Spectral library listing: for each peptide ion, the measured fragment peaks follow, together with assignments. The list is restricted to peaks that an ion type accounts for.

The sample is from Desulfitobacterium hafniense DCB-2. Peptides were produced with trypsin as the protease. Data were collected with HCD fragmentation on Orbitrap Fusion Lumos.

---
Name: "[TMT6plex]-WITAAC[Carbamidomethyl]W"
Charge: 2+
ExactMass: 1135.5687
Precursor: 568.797
mass_to_charge: [133.044, 159.093, 205.099, 230.172, 347.120, 365.131, 388.258, 416.254, 529.338, 612.377, 630.387, 673.431, 683.414, 701.425, 772.462]
intensity: [32, 16, 10, 100, 10, 18, 12, 45, 44, 15, 40, 14, 19, 64, 32]
label: ["imm C(cam)", "imm W", "y1", "whole tag", "y2-18", "y2", "a1", "b1", "b2", "b3-18", "b3", "a4", "b4-18", "b4", "b5"]
Match probability: 0.99

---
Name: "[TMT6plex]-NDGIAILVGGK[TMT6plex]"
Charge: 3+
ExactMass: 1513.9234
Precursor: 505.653
mass_to_charge: [185.166, 213.161, 230.172, 376.279, 433.301, 459.244, 490.323, 516.266, 589.392, 601.356, 629.351, 672.393, 700.388, 702.477, 785.479, 813.473, 926.558]
intensity: [7, 3, 31, 17, 21, 9, 93, 25, 35, 13, 43, 7, 100, 9, 8, 48, 8]
label: ["internal LV-28", "internal LV", "whole tag", "y1", "y2", "b2", "y3", "b3", "y4", "a4", "b4", "a5", "b5", "y5", "a6", "b6", "b7"]
Match probability: 0.99